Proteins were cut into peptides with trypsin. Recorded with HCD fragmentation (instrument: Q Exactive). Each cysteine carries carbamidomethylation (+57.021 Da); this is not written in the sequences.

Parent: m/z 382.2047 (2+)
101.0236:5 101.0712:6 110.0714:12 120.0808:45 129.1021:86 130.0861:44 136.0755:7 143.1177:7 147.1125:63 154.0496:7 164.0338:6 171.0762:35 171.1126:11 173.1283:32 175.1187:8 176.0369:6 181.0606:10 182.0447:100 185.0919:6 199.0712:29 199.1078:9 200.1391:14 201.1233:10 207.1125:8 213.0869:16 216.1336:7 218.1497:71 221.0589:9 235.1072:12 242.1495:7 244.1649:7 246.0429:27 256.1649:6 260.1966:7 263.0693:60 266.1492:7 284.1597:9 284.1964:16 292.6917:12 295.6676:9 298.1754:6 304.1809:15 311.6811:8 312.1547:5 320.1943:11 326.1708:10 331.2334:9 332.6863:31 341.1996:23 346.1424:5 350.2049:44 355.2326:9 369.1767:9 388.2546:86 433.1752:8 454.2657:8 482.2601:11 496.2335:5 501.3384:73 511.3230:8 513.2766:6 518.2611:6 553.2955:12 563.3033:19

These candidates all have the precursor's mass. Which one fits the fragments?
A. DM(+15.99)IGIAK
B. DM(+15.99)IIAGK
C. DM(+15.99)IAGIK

A, i.e. DM(+15.99)IGIAK. How many b and y ions does each candidate match? 7 for A, 4 for B and 5 for C.

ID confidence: 0.99
Ions assigned: 147.1125: y1; 218.1497: y2; 331.2334: y3; 388.2546: y4; 501.3384: y5; 263.0693: b2; 433.1752: b4; 129.1021: y1-H2O; 130.0861: y1-NH3; 200.1391: y2-H2O; 201.1233: y2-NH3; 199.0712: b2-CH4SO; 312.1547: b3-CH4SO; 369.1767: b4-CH4SO; 482.2601: b5-CH4SO; 553.2955: b6-CH4SO; 350.2049: parent-CH4SO^2+; 242.1495: internal GIA; 284.1964: internal IGI; 355.2326: internal IGIA